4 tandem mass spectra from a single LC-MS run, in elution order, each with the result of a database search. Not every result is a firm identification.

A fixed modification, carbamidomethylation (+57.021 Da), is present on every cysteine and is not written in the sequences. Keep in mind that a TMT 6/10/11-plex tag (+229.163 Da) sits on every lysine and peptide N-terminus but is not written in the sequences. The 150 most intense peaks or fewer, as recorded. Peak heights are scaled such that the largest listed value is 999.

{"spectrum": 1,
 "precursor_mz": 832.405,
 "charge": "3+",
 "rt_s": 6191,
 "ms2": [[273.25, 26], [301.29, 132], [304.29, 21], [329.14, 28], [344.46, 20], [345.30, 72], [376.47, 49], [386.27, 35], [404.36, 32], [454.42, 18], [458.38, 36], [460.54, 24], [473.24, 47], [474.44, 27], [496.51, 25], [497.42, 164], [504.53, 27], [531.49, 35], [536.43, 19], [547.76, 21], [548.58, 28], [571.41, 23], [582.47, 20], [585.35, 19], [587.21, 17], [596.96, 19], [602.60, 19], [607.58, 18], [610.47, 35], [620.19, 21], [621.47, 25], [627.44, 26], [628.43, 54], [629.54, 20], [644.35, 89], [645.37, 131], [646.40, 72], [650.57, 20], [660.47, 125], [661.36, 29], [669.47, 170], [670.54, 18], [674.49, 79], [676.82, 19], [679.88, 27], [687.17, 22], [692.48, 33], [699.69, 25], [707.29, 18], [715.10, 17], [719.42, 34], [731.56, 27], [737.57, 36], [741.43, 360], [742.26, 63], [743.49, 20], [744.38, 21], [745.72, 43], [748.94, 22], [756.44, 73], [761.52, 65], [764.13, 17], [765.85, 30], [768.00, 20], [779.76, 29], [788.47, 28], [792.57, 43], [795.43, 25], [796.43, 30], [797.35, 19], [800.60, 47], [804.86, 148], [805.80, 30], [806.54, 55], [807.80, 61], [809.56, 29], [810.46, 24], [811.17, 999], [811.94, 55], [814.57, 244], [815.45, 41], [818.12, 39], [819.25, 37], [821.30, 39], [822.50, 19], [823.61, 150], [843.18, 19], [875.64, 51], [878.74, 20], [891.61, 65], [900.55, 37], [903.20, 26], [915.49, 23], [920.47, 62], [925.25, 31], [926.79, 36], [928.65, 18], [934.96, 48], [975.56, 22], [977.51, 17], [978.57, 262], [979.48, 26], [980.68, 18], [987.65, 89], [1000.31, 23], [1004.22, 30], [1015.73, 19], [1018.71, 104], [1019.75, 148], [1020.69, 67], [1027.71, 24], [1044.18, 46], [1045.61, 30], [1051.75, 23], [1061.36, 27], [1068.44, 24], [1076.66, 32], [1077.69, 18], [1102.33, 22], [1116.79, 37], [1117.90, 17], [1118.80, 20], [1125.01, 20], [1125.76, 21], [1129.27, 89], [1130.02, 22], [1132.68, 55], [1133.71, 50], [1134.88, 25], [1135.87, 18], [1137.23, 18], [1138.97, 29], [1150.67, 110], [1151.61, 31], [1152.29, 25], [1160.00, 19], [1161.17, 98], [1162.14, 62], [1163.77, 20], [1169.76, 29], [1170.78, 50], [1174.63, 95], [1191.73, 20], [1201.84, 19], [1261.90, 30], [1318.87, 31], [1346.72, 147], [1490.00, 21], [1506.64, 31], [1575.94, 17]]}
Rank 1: DLYANNVLSGGTTM(+15.99)YPGIADR + a sodium ion in place of a proton (+21.982 Da) (site open) (0.40)
Observed mass: 2494.193 Da
Fragment ions: 345.30: b1 | 458.38: b2 | 621.47: b3 | 692.48: b4 | 806.54: b5 | 920.47: b6 | 1019.75: y19²⁺ | 1132.68: b8 | 1133.71: b8 isotope | 1161.17: b20²⁺

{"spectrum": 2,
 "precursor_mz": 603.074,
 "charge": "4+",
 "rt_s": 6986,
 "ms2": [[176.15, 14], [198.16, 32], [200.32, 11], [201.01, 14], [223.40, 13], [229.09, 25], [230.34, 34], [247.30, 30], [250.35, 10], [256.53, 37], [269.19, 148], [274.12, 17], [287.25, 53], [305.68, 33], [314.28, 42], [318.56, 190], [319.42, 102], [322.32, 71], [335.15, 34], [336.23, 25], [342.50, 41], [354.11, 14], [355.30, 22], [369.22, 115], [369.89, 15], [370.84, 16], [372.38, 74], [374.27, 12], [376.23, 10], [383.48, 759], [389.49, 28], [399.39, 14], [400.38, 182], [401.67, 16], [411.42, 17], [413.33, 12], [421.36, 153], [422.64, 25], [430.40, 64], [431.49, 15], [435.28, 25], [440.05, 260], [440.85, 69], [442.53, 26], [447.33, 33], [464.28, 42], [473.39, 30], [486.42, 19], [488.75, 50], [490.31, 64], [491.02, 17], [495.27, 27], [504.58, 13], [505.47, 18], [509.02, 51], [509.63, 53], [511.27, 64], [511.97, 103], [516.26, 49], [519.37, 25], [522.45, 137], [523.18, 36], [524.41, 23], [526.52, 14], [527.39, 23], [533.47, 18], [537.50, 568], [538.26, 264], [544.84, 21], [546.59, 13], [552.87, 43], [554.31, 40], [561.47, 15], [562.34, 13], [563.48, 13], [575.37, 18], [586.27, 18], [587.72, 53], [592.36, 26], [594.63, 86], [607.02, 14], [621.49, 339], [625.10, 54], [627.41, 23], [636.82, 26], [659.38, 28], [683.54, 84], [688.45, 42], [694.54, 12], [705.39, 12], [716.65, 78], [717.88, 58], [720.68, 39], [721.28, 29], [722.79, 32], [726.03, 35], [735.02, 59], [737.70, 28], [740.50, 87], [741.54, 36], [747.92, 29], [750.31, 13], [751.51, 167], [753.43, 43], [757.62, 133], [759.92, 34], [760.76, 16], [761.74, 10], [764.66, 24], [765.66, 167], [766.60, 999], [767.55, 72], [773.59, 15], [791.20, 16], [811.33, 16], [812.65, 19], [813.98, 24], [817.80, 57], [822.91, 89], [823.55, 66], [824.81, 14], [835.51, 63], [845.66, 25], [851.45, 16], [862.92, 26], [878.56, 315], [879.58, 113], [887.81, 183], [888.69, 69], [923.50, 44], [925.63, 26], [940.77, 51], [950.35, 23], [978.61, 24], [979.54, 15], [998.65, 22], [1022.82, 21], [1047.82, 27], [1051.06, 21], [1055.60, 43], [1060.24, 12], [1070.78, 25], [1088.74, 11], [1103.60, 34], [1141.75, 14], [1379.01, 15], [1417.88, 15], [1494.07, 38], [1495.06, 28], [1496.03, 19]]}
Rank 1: none found
Observed mass: 2408.267 Da

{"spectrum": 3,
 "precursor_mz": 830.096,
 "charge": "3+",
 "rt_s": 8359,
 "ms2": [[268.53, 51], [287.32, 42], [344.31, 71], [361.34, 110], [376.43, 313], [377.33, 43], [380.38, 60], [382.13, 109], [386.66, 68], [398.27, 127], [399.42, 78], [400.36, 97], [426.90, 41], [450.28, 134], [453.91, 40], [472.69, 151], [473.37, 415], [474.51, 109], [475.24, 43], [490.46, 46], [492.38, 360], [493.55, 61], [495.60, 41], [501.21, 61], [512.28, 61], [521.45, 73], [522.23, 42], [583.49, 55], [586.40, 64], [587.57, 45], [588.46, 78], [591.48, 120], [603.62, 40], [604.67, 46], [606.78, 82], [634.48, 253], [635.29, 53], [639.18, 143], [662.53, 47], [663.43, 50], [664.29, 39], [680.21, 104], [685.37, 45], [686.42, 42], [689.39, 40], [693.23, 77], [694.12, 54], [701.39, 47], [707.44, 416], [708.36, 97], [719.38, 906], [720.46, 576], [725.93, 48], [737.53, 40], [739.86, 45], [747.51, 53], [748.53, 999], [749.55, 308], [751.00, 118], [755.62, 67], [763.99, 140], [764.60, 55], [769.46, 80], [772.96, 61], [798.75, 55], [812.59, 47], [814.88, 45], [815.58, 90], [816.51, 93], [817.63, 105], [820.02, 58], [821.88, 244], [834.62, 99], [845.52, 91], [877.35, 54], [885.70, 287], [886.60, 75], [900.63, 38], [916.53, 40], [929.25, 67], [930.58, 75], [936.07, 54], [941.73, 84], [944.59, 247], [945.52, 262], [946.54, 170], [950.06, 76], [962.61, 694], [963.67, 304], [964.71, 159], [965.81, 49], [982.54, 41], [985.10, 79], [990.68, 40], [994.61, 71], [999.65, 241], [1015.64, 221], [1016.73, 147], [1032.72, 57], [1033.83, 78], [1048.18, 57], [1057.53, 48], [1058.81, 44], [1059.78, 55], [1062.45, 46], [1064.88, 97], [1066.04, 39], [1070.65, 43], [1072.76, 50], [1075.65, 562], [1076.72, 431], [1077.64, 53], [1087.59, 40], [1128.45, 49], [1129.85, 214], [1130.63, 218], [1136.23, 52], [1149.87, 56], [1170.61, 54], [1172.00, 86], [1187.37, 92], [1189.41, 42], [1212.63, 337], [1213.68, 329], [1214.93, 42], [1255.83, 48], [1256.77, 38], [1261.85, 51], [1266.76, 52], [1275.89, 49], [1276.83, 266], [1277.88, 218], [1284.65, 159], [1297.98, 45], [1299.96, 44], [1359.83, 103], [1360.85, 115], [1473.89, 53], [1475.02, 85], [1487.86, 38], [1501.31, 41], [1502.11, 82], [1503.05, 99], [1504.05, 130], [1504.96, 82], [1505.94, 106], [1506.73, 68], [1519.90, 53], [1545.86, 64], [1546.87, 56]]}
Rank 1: GYALNPVANFHLQN(+0.98)GAVMWR (0.98)
Mods: deamidation on N14 | Theoretical neutral mass: 2487.2684 Da | Intensity explained: 51% | Protein match: Malonyl-CoA decarboxylase, mitochondrial (Mlycd, Q99J39) | Observed mass: 2487.266 Da
Fragment ions: 287.32: b1 | 344.31: y2-NH3 | 361.34: y2 | 450.28: b2 | 492.38: y3 | 493.55: y3 isotope | 521.45: b3 | 591.48: y4 | 606.78: y10²⁺ | 634.48: b4 | 635.29: b4 isotope | 639.18: b10²⁺ | 662.53: y5 | 707.44: b11²⁺ | 719.38: y6 | 737.53: y12²⁺ | 748.53: b5 | 749.55: b5 isotope | 763.99: b12²⁺ | 772.96: y13²⁺ | 816.51: y7-H2O | 834.62: y7 | 845.52: b6 | 885.70: b14²⁺ | 944.59: b7 | 945.52: y8-NH3 | 946.54: y8-NH3 isotope | 962.61: y8 | 963.67: y8 isotope | 1015.64: b8 | 1016.73: b8 isotope | 1064.88: b18²⁺ | 1075.65: y9 | 1076.72: y9 isotope | 1129.85: b9 | 1212.63: y10 | 1276.83: b10 | 1277.88: b10 isotope | 1359.83: y11 | 1473.89: y12

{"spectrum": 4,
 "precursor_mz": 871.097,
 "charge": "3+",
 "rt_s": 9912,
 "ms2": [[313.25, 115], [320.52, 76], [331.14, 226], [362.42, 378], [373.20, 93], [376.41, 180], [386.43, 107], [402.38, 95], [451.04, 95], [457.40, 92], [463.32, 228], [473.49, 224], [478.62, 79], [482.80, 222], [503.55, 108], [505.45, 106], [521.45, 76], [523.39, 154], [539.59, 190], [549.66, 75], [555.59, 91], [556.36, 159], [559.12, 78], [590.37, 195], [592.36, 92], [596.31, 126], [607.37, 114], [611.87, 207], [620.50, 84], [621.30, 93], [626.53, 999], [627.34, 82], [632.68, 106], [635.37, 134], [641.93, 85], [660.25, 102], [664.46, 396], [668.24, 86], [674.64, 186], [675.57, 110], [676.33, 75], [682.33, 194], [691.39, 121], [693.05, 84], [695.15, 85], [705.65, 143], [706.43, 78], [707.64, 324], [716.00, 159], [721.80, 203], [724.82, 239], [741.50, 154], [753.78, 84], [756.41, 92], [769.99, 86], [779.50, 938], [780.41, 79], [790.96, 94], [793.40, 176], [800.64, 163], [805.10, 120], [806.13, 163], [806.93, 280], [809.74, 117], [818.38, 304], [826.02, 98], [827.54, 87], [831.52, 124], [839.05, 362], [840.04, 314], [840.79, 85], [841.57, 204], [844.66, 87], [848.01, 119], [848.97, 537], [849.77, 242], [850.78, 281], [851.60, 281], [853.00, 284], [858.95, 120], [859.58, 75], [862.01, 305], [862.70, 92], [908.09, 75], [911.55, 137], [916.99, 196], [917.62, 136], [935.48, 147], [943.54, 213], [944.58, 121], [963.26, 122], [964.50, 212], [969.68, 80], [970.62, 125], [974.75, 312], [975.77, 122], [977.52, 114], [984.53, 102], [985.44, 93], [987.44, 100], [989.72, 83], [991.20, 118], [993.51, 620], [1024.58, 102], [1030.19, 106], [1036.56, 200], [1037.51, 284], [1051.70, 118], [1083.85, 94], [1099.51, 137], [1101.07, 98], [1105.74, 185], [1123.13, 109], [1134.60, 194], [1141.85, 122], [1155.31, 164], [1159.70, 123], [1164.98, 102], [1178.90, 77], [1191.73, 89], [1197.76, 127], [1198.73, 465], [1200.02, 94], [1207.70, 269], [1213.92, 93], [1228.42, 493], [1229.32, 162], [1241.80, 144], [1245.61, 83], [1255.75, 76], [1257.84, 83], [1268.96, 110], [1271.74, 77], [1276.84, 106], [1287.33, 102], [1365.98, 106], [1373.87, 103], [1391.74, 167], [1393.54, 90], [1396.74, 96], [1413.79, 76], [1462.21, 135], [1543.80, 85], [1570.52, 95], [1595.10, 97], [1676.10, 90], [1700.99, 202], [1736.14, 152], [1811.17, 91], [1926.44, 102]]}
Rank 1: TAFDDAIAELDTLNEDSYK with a sodium ion in place of a proton (+21.982 Da) (unlocalised) (0.90)
Protein match: 14-3-3 protein gamma (Ywhag, P61982) | Observed mass: 2610.269 Da
Fragment ions: 376.41: y1 | 402.38: b2 | 626.53: y3 | 627.34: y3 isotope | 664.46: b4 | 707.64: b11²⁺ | 741.50: y4 | 779.50: b5 | 780.41: b5 isotope | 908.09: y14-H2O²⁺ | 916.99: y14²⁺ | 974.75: y15²⁺ | 984.53: y6 | 993.51: b16²⁺ | 1105.74: y17²⁺ | 1198.73: y8 | 1276.84: b10 | 1413.79: b11

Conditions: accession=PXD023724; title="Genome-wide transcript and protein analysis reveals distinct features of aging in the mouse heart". The sample originates from Mus musculus. Cross-sectional aging study of hearts from genetically diverse Diversity Outbred mice at 6, 12 and 18 months of age, combining transcriptome and TMT proteome data to find age-related changes and genetic loci modulating them. Ten mice of mixed age and sex were labelled per TMT 10-plex batch, and each batch was fractionated. The sample: strain: Diversity Outbred; material: heart; mixed in run: 10 mice of ages 6, 12 and 18 months, both sexes. The proteins were cleaved with trypsin. The peptide ions were fragmented by CID; the mass spectrometer was Orbitrap Fusion. Fragment masses are of low resolution, good to about 0.5 m/z.